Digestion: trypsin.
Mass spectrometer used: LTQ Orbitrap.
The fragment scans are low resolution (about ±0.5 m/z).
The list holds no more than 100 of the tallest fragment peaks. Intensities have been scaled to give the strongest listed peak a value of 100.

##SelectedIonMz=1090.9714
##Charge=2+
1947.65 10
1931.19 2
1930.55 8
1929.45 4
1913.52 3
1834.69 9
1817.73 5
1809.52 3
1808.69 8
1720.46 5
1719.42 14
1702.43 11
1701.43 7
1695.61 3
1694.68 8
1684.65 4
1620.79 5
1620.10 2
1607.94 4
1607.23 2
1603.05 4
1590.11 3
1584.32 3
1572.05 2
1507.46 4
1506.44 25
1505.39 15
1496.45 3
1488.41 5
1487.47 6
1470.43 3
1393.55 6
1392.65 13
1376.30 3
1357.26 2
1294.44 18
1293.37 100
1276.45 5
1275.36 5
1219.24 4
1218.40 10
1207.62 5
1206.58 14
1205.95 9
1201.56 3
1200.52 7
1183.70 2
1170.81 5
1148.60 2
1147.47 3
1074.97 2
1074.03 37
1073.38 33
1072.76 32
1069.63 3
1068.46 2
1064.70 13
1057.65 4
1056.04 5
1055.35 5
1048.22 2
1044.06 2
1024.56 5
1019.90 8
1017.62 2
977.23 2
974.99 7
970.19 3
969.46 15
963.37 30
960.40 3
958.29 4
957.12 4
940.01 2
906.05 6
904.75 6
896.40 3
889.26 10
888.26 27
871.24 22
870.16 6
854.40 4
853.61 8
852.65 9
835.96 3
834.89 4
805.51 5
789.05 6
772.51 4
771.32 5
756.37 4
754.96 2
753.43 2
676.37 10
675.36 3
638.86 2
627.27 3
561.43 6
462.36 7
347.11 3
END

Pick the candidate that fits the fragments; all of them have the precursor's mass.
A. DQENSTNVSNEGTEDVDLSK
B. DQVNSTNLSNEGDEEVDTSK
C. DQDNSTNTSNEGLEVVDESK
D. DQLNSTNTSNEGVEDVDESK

A, which is DQENSTNVSNEGTEDVDLSK.

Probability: 99%
Ion assignments: 1293.37 [y12], 963.37 [y9], 888.26 [b8], 1506.44 [y14], 871.24 [b8-NH3], 1294.44 [y12 M+1], 1505.39 [b14], 969.46 [y18++], 1719.42 [b16], 1206.58 [y11], 1392.65 [y13], 1702.43 [b16-NH3], 889.26 [b8 M+1], 1947.65 [b18], 676.37 [y6], 1218.40 [b11], 1834.69 [b17], 1930.55 [b18-NH3], 1808.69 [y17], 1694.68 [y16], 1200.52 [b11-H2O], 870.16 [b8-H2O], 1393.55 [y13 M+1], 1487.47 [b14-H2O], 789.05 [b7], 1275.36 [b12], 771.32 [b7-H2O], 1720.46 [b16 M+1], 1817.73 [b17-NH3], 1207.62 [y11 M+1], 1507.46 [y14 M+1], 958.29 [b9-NH3], 1219.24 [b11 M+1], 1201.56 [b11-H2O M+1], 1809.52 [y17 M+1], 1695.61 [y16 M+1], 347.11 [y3]